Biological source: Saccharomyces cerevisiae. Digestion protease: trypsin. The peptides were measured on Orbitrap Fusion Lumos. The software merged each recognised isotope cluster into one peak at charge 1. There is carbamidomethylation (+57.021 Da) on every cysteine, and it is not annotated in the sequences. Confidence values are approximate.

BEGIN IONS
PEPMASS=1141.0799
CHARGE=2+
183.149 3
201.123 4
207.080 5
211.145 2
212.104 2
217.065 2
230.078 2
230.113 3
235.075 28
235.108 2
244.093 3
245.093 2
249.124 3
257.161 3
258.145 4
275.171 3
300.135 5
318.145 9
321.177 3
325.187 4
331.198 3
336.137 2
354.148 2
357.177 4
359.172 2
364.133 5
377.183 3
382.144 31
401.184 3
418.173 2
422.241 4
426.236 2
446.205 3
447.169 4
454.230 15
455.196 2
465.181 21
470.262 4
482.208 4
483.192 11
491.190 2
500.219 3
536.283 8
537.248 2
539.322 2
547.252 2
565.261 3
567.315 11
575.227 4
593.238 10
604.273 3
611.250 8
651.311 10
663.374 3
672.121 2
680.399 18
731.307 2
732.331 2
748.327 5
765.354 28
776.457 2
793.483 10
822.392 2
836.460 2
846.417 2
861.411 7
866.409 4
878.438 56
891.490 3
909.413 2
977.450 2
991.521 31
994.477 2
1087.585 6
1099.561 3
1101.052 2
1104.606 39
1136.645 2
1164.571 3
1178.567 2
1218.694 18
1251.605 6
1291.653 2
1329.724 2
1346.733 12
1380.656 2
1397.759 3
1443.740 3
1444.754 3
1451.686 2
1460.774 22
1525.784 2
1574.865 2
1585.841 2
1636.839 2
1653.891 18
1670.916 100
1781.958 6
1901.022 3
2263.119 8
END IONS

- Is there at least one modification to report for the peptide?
  The answer is yes: oxidation on M1.

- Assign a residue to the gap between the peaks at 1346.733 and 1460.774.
  Between the peaks lies a gap of 114.041, matching asparagine (N), for which the residue mass is 114.043.

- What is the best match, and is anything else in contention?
  - M(ox)SFTQPINEILILNDNFQK: 99%

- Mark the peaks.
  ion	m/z
internal PI-28	183.149
a2	207.080
internal PI	211.145
internal TQ-18	212.104
b2-18	217.065
internal ND	230.078
internal TQ	230.113
b2	235.075
internal SF	235.108
internal NE	244.093
internal FT	249.124
y2-18	257.161
y2-17	258.145
y2	275.171
b3-64	318.145
internal PIN	325.187
a3	354.148
internal INE	357.177
internal FTQ-18	359.172
b3-18	364.133
internal FTQ	377.183
b3	382.144
y3	422.241
internal PINE	454.230
a4	455.196
b4-18	465.181
internal INEI	470.262
b4	483.192
internal NDNF	491.190
y4	536.283
b5-64	547.252
internal PINEI	567.315
b5-18	593.238
b5	611.250
y5	651.311
internal PINEIL	680.399
y6-17	748.327
y6	765.354
y7-17	861.411
y7	878.438
y8	991.521
y9-17	1087.585
y9	1104.606
y11	1346.733
y12-17	1443.740
y12-17 isotope	1444.754
y12	1460.774
y14-17	1653.891
y14	1670.916
y15-17	1781.958